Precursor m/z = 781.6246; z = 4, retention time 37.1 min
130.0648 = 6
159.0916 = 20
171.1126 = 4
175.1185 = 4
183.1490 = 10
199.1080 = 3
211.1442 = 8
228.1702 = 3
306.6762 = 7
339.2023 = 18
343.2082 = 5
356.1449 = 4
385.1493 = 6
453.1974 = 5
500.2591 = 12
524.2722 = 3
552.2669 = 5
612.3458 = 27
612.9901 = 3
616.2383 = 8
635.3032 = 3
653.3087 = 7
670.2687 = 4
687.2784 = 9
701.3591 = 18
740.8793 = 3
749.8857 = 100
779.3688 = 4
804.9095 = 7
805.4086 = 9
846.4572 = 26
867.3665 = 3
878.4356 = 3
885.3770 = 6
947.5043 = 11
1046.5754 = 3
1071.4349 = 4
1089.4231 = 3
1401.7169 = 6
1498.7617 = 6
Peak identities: 175.1185 (y1+ +R) | 343.2082 (y3+ +PA) | 612.3458 (y6+ +PAT) | 306.6762 (y6++) | 846.4572 (y8+ +PH) | 947.5043 (y9+ +T) | 1046.5754 (y10+ +V) | 1401.7169 (y13+ +PEE) | 701.3591 (y13++) | 1498.7617 (y14+ +P) | 749.8857 (y14++) | 500.2591 (y14+++) | 612.9901 (y17+++ +PLQ) | 1089.4231 (b11+) | 740.8793 (y14-H2O++) | 804.9095 (y15-H2O++) | 805.4086 (y15-NH3++) | 385.1493 (b3-H2O+) | 670.2687 (b6-H2O+) | 171.1126 (internal PT-CO) | 183.1490 (internal PL-CO) | 199.1080 (internal PT) | 211.1442 (internal PL) | 339.2023 (internal PLQ) | 356.1449 (internal PEE) | 453.1974 (internal PPEE) | 552.2669 (internal PPEEV) | 653.3087 (internal PPEEVT) | 159.0916 (imm. W)
First choice: ESWPGMGSGEAPTPLQPPEEVTPHPATPAR (0.90)
Modifications: none | Molecular formula: C137H207N37O45S | Precursor mass error: -2.4 ppm | Intensity explained: 87% | Backbone bonds with an ion: 10 of 29 | Source protein: Kinesin-like protein KIF1C (KIF1C, O43896) | Protein's organism: Homo sapiens

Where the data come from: Digested with trypsin. What were the spectra measured on? Orbitrap Fusion.